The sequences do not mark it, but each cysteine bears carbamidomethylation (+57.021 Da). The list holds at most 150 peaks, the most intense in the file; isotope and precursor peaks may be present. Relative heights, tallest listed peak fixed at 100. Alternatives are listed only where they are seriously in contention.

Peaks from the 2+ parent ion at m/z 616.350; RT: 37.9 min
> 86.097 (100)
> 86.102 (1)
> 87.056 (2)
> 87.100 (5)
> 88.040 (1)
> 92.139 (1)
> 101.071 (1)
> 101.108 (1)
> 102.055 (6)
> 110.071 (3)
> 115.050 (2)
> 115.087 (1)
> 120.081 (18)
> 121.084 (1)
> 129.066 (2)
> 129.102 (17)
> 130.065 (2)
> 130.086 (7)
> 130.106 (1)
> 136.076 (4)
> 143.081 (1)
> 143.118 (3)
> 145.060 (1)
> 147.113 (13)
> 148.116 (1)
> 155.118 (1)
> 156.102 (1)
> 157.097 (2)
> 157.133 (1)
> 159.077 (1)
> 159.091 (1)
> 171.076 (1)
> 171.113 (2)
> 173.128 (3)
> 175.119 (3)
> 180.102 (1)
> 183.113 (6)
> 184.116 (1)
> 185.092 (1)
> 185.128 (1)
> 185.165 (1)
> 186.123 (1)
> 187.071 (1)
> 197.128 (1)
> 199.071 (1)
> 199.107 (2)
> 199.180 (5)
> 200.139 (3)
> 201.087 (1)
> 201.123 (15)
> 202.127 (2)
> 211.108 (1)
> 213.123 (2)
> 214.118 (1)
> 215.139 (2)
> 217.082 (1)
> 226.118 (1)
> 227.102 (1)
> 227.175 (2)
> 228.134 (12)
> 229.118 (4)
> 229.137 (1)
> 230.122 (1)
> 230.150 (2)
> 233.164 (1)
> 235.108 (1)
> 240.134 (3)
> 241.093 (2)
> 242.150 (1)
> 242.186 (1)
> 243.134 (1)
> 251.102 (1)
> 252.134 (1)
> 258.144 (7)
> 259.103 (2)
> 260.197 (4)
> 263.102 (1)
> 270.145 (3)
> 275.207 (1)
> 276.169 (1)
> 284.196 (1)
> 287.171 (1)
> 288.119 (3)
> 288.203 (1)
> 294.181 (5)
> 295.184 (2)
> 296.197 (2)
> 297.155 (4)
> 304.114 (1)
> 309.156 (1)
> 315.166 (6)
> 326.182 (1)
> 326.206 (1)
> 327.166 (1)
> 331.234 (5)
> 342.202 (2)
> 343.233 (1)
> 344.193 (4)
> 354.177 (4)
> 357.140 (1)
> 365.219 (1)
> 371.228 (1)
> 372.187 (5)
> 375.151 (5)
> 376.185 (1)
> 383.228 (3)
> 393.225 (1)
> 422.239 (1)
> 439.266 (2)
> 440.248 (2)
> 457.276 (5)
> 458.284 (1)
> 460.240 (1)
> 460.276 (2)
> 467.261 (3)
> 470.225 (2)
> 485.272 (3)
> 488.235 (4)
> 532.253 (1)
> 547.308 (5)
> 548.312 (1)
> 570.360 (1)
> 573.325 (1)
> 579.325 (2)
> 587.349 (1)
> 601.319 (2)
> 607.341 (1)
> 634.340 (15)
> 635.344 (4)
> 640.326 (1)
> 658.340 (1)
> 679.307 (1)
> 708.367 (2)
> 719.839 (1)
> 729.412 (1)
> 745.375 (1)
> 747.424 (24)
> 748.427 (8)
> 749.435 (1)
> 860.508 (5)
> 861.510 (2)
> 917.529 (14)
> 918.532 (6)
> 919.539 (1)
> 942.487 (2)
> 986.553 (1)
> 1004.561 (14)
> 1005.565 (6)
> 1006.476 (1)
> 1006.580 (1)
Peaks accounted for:
m/z 86.097: imm(L/I)
m/z 87.056: imm(N)
m/z 87.100: imm(L/I)+i
m/z 101.071: imm(Q)
m/z 101.108: a1
m/z 102.055: imm(E)
m/z 175.119: y1
m/z 230.150: a2
m/z 240.134: b2-18
m/z 258.144: b2
m/z 288.203: y2
m/z 344.193: a3
m/z 354.177: b3-18
m/z 372.187: b3
m/z 422.239: y7-17^2
m/z 457.276: a4
m/z 458.284: a4+i
m/z 467.261: b4-18
m/z 485.272: b4
m/z 607.341: parent-18^2
m/z 729.412: y6-18
m/z 747.424: y6
m/z 748.427: y6+i
m/z 749.435: y6+2i
m/z 860.508: y7
m/z 861.510: y7+i
Interpretation: KENIVTMQIR
Reliability: strong, 95%
Matched intensity: 37%
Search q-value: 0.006
From protein: Transcobalamin-like C-terminal domain-containing protein (SAMN05660923_01309, A0A1H2WPX6)
Position in protein: 214-223
Protein's organism: Tepidimicrobium xylanilyticum
Precursor neutral mass: 1230.685 Da
Stretches of unproven order: K1-E2, V5-Q8

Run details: Conditions of this sample: organism: SEM1b microbial consortium (Ruminiclostridium thermocellum, Coprothermobacter proteolyticus, Methanothermobacter thermautotrophicus and others); material: cells from culture; medium: spruce cellulose medium; time: 23 h. Proteins were proteolysed with trypsin. The instrument was Q Exactive, and the fragmentation method was HCD.